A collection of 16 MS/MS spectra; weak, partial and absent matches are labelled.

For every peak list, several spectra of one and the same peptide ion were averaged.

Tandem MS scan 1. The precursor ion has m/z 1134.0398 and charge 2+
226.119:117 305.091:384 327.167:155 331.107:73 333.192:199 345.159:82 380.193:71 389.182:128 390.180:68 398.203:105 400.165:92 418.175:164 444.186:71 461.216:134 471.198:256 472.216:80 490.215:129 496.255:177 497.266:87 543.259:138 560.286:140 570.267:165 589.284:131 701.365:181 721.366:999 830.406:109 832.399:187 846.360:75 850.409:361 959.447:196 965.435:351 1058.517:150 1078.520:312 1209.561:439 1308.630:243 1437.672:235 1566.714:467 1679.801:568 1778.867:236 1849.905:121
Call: SGC[+57.0215]LAVIEEVMLDEPQYWK, 99%
Modified residues: carbamidomethylation on C3
Formula: C101H155N23O32S2
Species: Escherichia coli
Residues whose order the peaks leave open: S1-C3, P15-Q16, W18-K19
Annotated peaks: 721.366 (y5); 1679.801 (y13); 1566.714 (y12); 1209.561 (y9); 305.091 (b3); 850.409 (y6); 965.435 (y7); 1078.520 (y8); 471.198 (b5-18); 1308.630 (y10); 1778.867 (y14); 1437.672 (y11); 333.192 (y2); 959.447 (b9); 832.399 (y6-18); 701.365 (b7); 496.255 (y3); 570.267 (b6-18); 418.175 (b4); 1058.517 (b10); 389.182 (internal-PQY); 1849.905 (y15); 226.119 (internal-PQ); 830.406 (b8); 400.165 (b4-18); 497.266 (y3 M+1); 345.159 (internal-C[+57.0215]LA); 390.180 (a4)

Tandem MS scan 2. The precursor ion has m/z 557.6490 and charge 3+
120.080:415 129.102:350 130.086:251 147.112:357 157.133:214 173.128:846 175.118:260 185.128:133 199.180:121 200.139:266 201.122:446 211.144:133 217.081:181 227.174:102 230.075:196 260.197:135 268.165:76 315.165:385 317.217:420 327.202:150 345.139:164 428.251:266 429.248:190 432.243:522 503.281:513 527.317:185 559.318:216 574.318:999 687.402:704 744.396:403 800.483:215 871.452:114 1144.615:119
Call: SLNLVSEQLLAAN[+0.9840]GLK, 99%
Modified residues: deamidation on N13
Formula: C73H127N19O25
Species: Escherichia coli
Residues whose order the peaks leave open: S1-L2, S6-Q8
Annotated peaks: 574.318 (y6); 173.128 (a2); 687.402 (y7); 432.243 (y4); 503.281 (y5); 201.122 (b2); 317.217 (y3); 315.165 (b3); 147.112 (y1); 129.102 (y1-18); 428.251 (b4); 130.086 (y1-17); 800.483 (y8); 157.133 (internal-LA-28); 527.317 (b5); 217.081 (internal-SE); 345.139 (internal-SEQ); 327.202 (internal-NLV); 260.197 (y2); 185.128 (internal-LA); 199.180 (internal-LL-28); 1144.615 (y11); 871.452 (b8); 227.174 (internal-LL)

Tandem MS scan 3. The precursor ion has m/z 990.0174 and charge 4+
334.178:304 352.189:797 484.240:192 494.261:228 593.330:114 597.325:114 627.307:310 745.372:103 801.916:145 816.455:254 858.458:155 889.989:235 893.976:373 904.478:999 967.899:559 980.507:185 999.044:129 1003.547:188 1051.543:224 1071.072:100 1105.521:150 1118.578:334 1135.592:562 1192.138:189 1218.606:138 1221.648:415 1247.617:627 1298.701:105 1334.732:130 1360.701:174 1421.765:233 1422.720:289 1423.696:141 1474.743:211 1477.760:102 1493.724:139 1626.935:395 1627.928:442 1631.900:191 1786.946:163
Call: SLVSDDKKDTGTIEIIAPLSGEIVN[+0.9840]IEDVPDVVFAEK, 90%
Modified residues: deamidation on N25
Formula: C175H286N40O63
Species: Escherichia coli
Residues whose order the peaks leave open: S1-K7, K8-T12, E14-I15, P18-L19, S20-G21, V24-E27, P30-V32, F34-K37
Annotated peaks: 904.478 (y8); 1247.617 (b12); 1135.592 (b22^2+); 893.976 (b17^2+); 1118.578 (y10); 494.261 (y4); 484.240 (b5-18); 1192.138 (b23^2+); 1003.547 (y9); 1360.701 (b13); 1786.946 (b17); 858.458 (b16^2+); 801.916 (b15^2+); 999.044 (b19^2+); 593.330 (y5); 597.325 (internal-PLSGEI); 745.372 (b7); 1477.760 (b28^2+); 1071.072 (b21^2+)

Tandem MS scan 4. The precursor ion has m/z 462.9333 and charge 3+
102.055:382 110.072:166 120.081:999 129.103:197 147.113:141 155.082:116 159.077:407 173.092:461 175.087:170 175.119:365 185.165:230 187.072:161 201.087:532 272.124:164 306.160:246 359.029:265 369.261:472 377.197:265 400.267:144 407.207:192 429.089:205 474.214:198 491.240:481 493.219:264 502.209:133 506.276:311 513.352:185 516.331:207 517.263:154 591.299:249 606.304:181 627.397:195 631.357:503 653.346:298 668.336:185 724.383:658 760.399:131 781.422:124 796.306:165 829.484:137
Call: RLVFDENLRPK, 99%
Modified residues: none
Formula: C62H103N19O17
Species: Escherichia coli
Residues whose order the peaks leave open: R1-V3, R9-P10
Annotated peaks: 120.081 (imm(F)); 631.357 (b5); 369.261 (b3); 102.055 (imm(E)); 516.331 (b4); 129.103 (y1-18); 627.397 (y5); 513.352 (y4); 400.267 (y3); 147.113 (y1); 760.399 (b6)

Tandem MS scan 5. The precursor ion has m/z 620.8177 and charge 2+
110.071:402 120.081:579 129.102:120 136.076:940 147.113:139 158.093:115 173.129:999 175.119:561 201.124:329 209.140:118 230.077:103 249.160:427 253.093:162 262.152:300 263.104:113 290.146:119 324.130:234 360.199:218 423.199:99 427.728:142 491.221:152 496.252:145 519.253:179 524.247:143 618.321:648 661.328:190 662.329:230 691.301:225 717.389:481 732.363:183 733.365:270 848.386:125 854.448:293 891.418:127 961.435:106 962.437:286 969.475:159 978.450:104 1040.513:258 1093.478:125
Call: SIADHVVQESR, 99%
Modified residues: none
Formula: C51H85N17O19
Species: Escherichia coli
Residues whose order the peaks leave open: S1-I2, Q8-E9
Annotated peaks: 173.129 (a2); 618.321 (y5); 175.119 (y1); 717.389 (y6); 110.071 (imm(H)); 201.124 (b2); 262.152 (y2); 854.448 (y7); 1040.513 (y9); 324.130 (internal-ADH); 519.253 (y4); 253.093 (internal-DH); 969.475 (y8); 496.252 (a5); 524.247 (b5); 427.728 (y7^2+); 158.093 (y1-17); 423.199 (internal-ADHV)

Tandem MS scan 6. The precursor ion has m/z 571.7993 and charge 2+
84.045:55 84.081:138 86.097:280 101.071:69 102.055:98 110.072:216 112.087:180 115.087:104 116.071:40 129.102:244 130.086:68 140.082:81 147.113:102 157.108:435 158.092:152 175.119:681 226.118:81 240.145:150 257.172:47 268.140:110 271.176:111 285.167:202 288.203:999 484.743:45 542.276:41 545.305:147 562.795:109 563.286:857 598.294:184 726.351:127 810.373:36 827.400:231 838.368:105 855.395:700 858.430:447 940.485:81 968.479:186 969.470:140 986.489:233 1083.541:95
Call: RQPSEQELR, 99%
Modified residues: none
Formula: C46H79N17O17
Species: Escherichia coli
Residues whose order the peaks leave open: P3-E5
Annotated peaks: 288.203 (y2); 563.286 (precursor-17^2+); 855.395 (b7); 175.119 (y1); 858.430 (y7); 157.108 (y1-18); 86.097 (imm(L/I)); 986.489 (y8); 827.400 (a7); 285.167 (b2); 968.479 (b8); 598.294 (b5); 112.087 (imm(R-17)); 158.092 (y1-17); 545.305 (y4); 969.470 (y8-17); 726.351 (b6); 271.176 (y2-17); 268.140 (b2-17); 562.795 (precursor-18^2+); 838.368 (b7-17); 102.055 (imm(E)); 940.485 (a8); 226.118 (internal-QP); 101.071 (imm(Q)); 84.045 (imm(E-18)); 257.172 (a2); 484.743 (b8^2+)

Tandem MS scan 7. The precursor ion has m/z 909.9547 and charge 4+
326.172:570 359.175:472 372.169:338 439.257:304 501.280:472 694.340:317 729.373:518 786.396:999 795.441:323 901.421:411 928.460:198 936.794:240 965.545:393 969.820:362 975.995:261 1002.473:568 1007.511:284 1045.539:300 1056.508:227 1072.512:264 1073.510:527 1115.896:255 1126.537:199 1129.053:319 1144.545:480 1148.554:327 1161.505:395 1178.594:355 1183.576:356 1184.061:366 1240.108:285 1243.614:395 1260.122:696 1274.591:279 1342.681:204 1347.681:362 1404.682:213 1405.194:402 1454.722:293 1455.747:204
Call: SGFPDLLVDTLLATEDRHFYEHDGISLYSIGR, 90%
Modified residues: none
Formula: C164H246N42O52
Species: Escherichia coli
Residues whose order the peaks leave open: S1-F3, P4-L6, D9-T10, A13-D23, G24-I25, S26-R32
Annotated peaks: 326.172 (internal-PDL); 1405.194 (y24^2+ M+1); 965.545 (y9); 1184.061 (y20^2+ M+1); 969.820 (y25^3+); 1183.576 (y20^2+); 795.441 (y7); 439.257 (internal-PDLL); 1045.539 (b10); 1240.108 (y21^2+); 1007.511 (y26^3+); 1115.896 (y29^3+); 936.794 (y24^3+); 1404.682 (y24^2+)

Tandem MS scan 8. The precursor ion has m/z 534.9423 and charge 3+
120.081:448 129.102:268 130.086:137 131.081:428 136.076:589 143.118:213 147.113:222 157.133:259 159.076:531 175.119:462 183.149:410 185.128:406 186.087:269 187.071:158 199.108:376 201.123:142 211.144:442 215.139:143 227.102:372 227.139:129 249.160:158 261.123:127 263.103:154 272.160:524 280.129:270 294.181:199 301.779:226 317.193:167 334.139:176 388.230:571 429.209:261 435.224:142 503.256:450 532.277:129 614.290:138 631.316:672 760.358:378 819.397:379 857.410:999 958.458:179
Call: SAIYPLTPEQDAAAR, 99%
Modified residues: none
Formula: C70H111N19O24
Species: Escherichia coli
Residues whose order the peaks leave open: S1-A2
Annotated peaks: 857.410 (y8); 631.316 (y6); 136.076 (imm(Y)); 388.230 (y4); 159.076 (b2); 272.160 (b3); 175.119 (y1); 503.256 (y5); 211.144 (internal-PL); 131.081 (a2); 183.149 (internal-PL-28); 185.128 (internal-AI); 760.358 (y7); 199.108 (internal-TP); 227.102 (internal-PE); 429.209 (y8^2+); 157.133 (internal-AI-28); 958.458 (y9); 317.193 (y3); 187.071 (internal-DA); 215.139 (internal-LT); 435.224 (b4); 614.290 (y6-17); 532.277 (b5); 261.123 (internal-YP)

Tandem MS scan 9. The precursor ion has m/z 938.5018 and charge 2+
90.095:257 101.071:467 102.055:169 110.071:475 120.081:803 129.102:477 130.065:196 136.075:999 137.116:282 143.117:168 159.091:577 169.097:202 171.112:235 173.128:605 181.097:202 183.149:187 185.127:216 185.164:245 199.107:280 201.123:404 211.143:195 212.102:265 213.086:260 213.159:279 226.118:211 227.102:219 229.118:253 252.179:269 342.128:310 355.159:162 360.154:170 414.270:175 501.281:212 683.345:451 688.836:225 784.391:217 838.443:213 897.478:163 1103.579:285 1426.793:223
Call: SIPTVEELLAAHNPWAK, 60% / none of these, 40%
Annotated peaks: 173.128 (a2); 159.091 (imm(W)); 129.102 (y1-18); 110.071 (imm(H)); 201.123 (b2); 1103.579 (y10-17); 838.443 (y15^2+); 501.281 (y4); 102.055 (imm(E))

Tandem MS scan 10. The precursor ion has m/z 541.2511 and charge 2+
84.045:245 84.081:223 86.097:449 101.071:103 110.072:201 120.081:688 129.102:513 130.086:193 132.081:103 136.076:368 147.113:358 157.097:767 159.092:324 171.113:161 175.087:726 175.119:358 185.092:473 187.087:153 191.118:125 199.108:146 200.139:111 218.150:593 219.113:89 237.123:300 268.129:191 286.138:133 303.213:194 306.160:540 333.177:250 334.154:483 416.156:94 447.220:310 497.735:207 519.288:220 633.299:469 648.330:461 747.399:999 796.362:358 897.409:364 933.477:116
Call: SPTYWNN[+0.9840]AK, 98%
Modified residues: deamidation on N7
Formula: C49H68N12O16
Species: Escherichia coli
Residues whose order the peaks leave open: none
Annotated peaks: 157.097 (a2); 218.150 (y2); 129.102 (y1-18); 185.092 (b2); 633.299 (y5); 136.076 (imm(Y)); 897.409 (y7); 796.362 (y6); 147.113 (y1); 159.092 (imm(W)); 447.220 (y4); 333.177 (y3); 84.081 (imm(K-17)); 497.735 (y8^2+); 130.086 (y1-17); 268.129 (b3-18); 171.113 (internal-PT-28); 199.108 (internal-PT); 286.138 (b3); 200.139 (y2-18); 416.156 (internal-WNN[+0.9840])

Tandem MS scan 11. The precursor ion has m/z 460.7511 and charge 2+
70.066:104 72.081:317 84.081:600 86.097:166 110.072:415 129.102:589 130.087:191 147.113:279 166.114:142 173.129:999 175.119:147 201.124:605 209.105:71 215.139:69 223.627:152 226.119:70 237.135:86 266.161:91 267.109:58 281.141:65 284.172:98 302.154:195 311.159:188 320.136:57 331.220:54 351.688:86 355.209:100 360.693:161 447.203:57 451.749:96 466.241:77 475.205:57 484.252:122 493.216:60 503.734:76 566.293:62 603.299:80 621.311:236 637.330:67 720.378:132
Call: SLVHEAHK, 99%
Modified residues: none
Formula: C40H65N13O12
Species: Escherichia coli
Residues whose order the peaks leave open: S1-L2
Annotated peaks: 173.129 (a2); 201.124 (b2); 84.081 (imm(K-17)); 129.102 (y1-18); 110.072 (imm(H)); 72.081 (imm(V)); 147.113 (y1); 621.311 (y5); 302.154 (y5-18^2+); 130.087 (y1-17); 311.159 (y5^2+); 86.097 (imm(L/I)); 360.693 (y6^2+); 720.378 (y6); 484.252 (y4); 355.209 (y3); 284.172 (y2); 451.749 (precursor-18^2+); 266.161 (y2-18); 237.135 (internal-VH); 351.688 (y6-18^2+); 603.299 (y5-18); 466.241 (y4-18); 209.105 (internal-AH); 637.330 (b6); 566.293 (b5); 267.109 (internal-HE); 475.205 (internal-HEAH)

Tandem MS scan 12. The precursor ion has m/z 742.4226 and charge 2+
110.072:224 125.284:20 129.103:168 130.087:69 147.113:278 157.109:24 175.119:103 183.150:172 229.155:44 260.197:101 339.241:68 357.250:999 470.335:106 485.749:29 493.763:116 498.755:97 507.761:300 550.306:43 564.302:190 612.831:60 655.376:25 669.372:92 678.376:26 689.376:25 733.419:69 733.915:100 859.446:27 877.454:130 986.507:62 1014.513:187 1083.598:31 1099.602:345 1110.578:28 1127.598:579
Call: RVYAAQSTHLPLK, 99%
Modified residues: none
Formula: C67H110N20O18
Species: Escherichia coli
Residues whose order the peaks leave open: R1-Q6, S7-T8
Annotated peaks: 357.250 (y3); 1127.598 (b10); 1099.602 (a10); 507.761 (b9^2+); 147.113 (y1); 110.072 (imm(H)); 564.302 (b10^2+); 1014.513 (b9); 129.103 (y1-18); 877.454 (b8); 470.335 (y4); 260.197 (y2); 733.915 (precursor-17^2+); 498.755 (b9-18^2+); 669.372 (b12^2+); 130.087 (y1-17); 733.419 (precursor-18^2+); 339.241 (y3-18); 986.507 (a9); 612.831 (b11^2+); 1110.578 (b10-17); 859.446 (b8-18); 689.376 (b6)

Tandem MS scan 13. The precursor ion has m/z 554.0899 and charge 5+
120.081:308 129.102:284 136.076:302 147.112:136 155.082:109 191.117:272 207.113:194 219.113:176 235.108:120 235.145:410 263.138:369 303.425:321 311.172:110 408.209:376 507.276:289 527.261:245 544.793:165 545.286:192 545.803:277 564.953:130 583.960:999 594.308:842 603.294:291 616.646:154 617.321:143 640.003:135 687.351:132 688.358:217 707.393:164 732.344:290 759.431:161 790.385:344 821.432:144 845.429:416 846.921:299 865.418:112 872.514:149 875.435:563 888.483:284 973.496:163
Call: RLLEGEEHRLC[+57.0215]EGIGPVNISVSSSK, 90%
Modified residues: carbamidomethylation on C11
Formula: C116H196N36O40S
Residues whose order the peaks leave open: R1-G13, P16-V17
Annotated peaks: 583.960 (b15^3+); 594.308 (y6); 875.435 (b15^2+); 408.209 (y4); 790.385 (b13^2+); 846.921 (b14^2+); 507.276 (y5); 129.102 (y1-18); 527.261 (b13^3+); 707.393 (y7); 973.496 (b17^2+); 821.432 (y8); 147.112 (y1); 564.953 (b14^3+); 311.172 (internal-PVN); 155.082 (internal-GP)

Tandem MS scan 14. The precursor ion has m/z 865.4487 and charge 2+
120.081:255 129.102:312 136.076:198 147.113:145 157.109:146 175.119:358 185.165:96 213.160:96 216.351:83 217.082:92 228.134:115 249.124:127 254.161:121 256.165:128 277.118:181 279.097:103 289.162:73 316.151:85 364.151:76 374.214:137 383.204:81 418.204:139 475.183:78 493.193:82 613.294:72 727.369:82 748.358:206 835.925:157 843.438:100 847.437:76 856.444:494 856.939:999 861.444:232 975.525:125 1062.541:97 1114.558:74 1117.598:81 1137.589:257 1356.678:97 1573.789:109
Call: RPETEAVSMLLEQAR, 99%
Modified residues: none
Formula: C72H124N22O25S
Species: Escherichia coli
Residues whose order the peaks leave open: T4-E5, A6-L10, L11-E12, Q13-A14
Annotated peaks: 856.939 (precursor-17^2+); 856.444 (precursor-18^2+); 175.119 (y1); 157.109 (y1-18); 374.214 (y3); 254.161 (b2); 1573.789 (y14); 843.438 (y7-17); 1356.678 (b12); 1117.598 (y10); 383.204 (b3); 1114.558 (b10); 613.294 (b5)

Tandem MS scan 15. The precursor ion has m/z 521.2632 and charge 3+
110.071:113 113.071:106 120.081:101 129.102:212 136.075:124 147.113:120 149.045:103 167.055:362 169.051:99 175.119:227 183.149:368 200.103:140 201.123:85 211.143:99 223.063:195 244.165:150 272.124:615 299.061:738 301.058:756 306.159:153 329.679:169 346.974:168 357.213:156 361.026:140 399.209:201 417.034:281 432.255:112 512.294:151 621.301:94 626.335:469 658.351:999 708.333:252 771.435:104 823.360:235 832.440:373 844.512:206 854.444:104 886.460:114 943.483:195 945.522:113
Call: RQNLNIDSVSEMR, 99%
Modified residues: none
Formula: C62H108N22O23S
Species: Escherichia coli
Residues whose order the peaks leave open: R1-N3, V9-E11
Annotated peaks: 626.335 (b5); 708.333 (y6); 823.360 (y7); 175.119 (y1); 399.209 (b3); 306.159 (y2); 512.294 (b4); 854.444 (b7); 621.301 (y5)

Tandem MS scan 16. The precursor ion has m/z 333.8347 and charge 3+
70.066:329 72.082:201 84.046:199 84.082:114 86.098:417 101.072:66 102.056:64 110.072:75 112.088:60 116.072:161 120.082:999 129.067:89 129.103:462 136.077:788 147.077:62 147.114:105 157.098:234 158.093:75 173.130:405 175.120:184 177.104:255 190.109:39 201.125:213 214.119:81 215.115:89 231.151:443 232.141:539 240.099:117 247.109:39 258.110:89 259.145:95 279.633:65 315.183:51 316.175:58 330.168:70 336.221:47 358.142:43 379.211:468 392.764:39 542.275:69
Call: SLEQYFGR, 99%
Modified residues: none
Formula: C45H66N12O14
Species: Escherichia coli
Residues whose order the peaks leave open: S1-L2
Annotated peaks: 120.082 (imm(F)); 136.077 (imm(Y)); 232.141 (y2); 379.211 (y3); 86.098 (imm(L/I)); 173.130 (a2); 201.125 (b2); 84.046 (imm(E-18)); 175.120 (y1); 240.099 (internal-EQ-18); 258.110 (internal-EQ); 215.115 (y2-17); 158.093 (y1-17); 330.168 (b3); 542.275 (y4); 101.072 (imm(Q)); 102.056 (imm(E)); 112.088 (imm(R-17)); 190.109 (y3^2+)

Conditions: Organism of origin: Escherichia coli. Precursors were fragmented using HCD.